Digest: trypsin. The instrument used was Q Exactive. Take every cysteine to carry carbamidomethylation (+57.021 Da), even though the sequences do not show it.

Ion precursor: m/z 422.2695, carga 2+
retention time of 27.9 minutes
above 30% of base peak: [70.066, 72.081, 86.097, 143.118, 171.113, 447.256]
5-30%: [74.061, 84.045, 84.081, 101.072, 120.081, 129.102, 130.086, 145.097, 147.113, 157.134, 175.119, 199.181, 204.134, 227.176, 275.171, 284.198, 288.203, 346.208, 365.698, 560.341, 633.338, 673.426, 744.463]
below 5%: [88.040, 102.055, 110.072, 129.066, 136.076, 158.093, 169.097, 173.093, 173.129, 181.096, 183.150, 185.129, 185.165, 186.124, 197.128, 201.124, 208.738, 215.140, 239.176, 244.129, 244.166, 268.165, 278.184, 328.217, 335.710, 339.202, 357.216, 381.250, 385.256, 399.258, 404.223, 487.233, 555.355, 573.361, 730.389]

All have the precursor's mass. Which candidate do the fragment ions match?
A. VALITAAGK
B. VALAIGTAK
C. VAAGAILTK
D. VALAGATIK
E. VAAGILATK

A fits best. b and y ions with a match: 10 for A, 6 for B, 4 for C, 6 for D and 4 for E.

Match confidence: 99%
Fragment assignments: 72.081: immonium V | 74.061: immonium T | 84.081: immonium K-NH3 | 86.097: immonium L/I | 101.072: AG-CO internal | 129.066: AG internal | 129.102: y1-H2O | 130.086: y1-NH3 | 143.118: a2 | 145.097: TA-CO internal | 147.113: y1 | 157.134: AL-CO internal | 171.113: b2 | 173.093: TA internal | 185.129: AL internal | 186.124: y2-H2O | 197.128: IT-H2O internal | 199.181: LI-CO internal | 204.134: y2 | 215.140: IT internal | 227.176: LI internal | 244.129: TAA internal | 275.171: y3 | 284.198: b3 | 346.208: y4 | 357.216: ITAA internal | 399.258: ALIT internal | 447.256: y5 | 560.341: y6 | 673.426: y7 | 744.463: y8